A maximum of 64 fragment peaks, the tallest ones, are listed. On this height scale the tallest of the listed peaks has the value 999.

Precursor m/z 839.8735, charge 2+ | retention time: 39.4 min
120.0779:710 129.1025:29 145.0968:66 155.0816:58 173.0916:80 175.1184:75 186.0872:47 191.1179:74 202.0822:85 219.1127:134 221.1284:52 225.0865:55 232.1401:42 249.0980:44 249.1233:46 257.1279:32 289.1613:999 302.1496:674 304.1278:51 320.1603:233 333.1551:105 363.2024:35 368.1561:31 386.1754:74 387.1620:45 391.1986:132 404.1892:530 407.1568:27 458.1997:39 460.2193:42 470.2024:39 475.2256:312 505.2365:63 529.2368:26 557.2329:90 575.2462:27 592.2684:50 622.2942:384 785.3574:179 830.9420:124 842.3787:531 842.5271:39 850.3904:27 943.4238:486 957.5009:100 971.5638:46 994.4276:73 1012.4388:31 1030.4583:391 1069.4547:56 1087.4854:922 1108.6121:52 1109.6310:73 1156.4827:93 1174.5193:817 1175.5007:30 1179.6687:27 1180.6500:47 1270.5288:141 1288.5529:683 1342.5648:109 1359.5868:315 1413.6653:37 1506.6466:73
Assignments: y3+ = 289.16, y11+ = 1087.49, y12+ = 1174.52, imm. F = 120.08, y13+ = 1288.55, b3-H2O+ = 302.15, y8+ = 842.38, y4+ = 404.19, y9+ = 943.42, y10+ = 1030.46, y6+ = 622.29, y14+ = 1359.59, y5+ = 475.23, b3+ = 320.16, y7+ = 785.36, y13-H2O+ = 1270.53, internal FA = 219.11, b4+ = 391.20, y14-NH3+ = 1342.56, internal FAN = 333.16, internal NS = 202.08, b2+ = 173.09, y1+ = 175.12, internal FA-CO = 191.12, y4-H2O+ = 386.18, y15+ = 1506.65, a2+ = 145.10, b5+ = 505.24, b2-H2O+ = 155.08, y11-H2O+ = 1069.45, internal TF-CO = 221.13, b6+ = 592.27, internal AN = 186.09, internal TF = 249.12, y4-NH3+ = 387.16, y2+ = 232.14, y5-NH3+ = 458.20, a4+ = 363.20, y10-H2O+ = 1012.44, b6-NH3+ = 575.25
Candidate peptides:
1. ATFANSGSTGYFAN(deam)GGR	0.99
Mods: deamidation on N14
Calculated monoisotopic mass: 1677.7383 Da
Precursor error: -3.5 ppm
Bonds covered: 15 of 16
Protein match: CPAF-like PDZ domain-containing protein (SMACR_03039, A0A8S8ZQZ6)
Residues: 237-253
Protein's organism: Sordaria macrospora
Observed mass: 1677.732 Da
Residues the ladder does not order: A1-T2

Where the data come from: The material is from Sordaria macrospora. Proteogenomics study refining the genome annotation of the model fungus Sordaria macrospora by combining database searches, six-frame translation and de novo peptide sequencing. Wild-type mycelium was grown in different media (BMM, CM, SWG) and for different times (2 to 7 days) to cover developmental and physiological states, including detection of A-to-I RNA editing events. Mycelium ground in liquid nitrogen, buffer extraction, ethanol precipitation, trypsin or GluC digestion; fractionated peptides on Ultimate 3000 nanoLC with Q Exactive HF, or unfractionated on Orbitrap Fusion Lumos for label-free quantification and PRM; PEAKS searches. Recorded for this sample: strain: R19027 (wild type); genotype: wild type; genome: PRJNA391581; material: mycelium; time: 7 days; medium: BMM liquid medium; method: trypsin digestion, pH 8. Proteins were subjected to digestion with trypsin.